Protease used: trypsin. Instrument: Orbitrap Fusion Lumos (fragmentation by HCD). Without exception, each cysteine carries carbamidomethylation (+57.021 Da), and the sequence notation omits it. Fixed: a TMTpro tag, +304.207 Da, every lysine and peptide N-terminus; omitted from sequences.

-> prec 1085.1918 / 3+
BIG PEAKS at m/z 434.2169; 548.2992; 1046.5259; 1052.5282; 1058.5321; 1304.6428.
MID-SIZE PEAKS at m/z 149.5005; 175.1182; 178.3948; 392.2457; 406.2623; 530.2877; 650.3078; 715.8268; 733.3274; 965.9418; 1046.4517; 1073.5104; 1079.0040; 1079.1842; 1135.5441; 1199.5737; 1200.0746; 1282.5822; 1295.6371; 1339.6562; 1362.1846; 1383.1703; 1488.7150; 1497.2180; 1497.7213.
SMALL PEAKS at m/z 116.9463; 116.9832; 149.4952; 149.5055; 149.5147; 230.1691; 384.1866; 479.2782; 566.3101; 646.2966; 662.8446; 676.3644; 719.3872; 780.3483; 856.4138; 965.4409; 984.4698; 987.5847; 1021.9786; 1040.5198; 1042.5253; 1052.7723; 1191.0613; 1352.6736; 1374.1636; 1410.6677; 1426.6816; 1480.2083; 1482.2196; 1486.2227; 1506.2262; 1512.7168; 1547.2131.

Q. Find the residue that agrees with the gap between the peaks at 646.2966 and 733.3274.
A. The step is 87.0308; serine (S) has residue mass 87.0320 and matches it.

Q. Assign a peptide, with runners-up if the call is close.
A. SSS[+79.9663]PLQLNLLQEEMPRPSESPDQMR
Conf.: confident
Not ruled out: none

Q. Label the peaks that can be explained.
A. 1052.5282 [p-H3PO4 3+] | 1304.6428 [b20 2+] | 434.2169 [y3] | 548.2992 [b3-H3PO4] | 1135.5441 [y19 2+] | 1079.1842 [p-H2O 3+] | 1046.4517 [y9] | 175.1182 [y1] | 1200.0746 [y20 2+ iso1] | 715.8268 [y12 2+] | 733.3274 [y6] | 1079.0040 [y18 2+] | 392.2457 [b1] | 1282.5822 [y11-NH3] | 965.9418 [y16 2+ iso1] | 650.3078 [y11 2+] | 1199.5737 [y20 2+] | 1295.6371 [b20-H2O 2+] | 780.3483 [y13 2+] | 1021.9786 [y17 2+] | 1191.0613 [y20-NH3 2+] | 479.2782 [b2] | 646.2966 [y5] | 856.4138 [b5] | 965.4409 [y16 2+] | 984.4698 [b6] | 1410.6677 [b22 2+]

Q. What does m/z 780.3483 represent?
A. Identity of m/z 780.3483: y13 2+ - the last 13 residues (EMPRPSESPDQMR), charge 2+.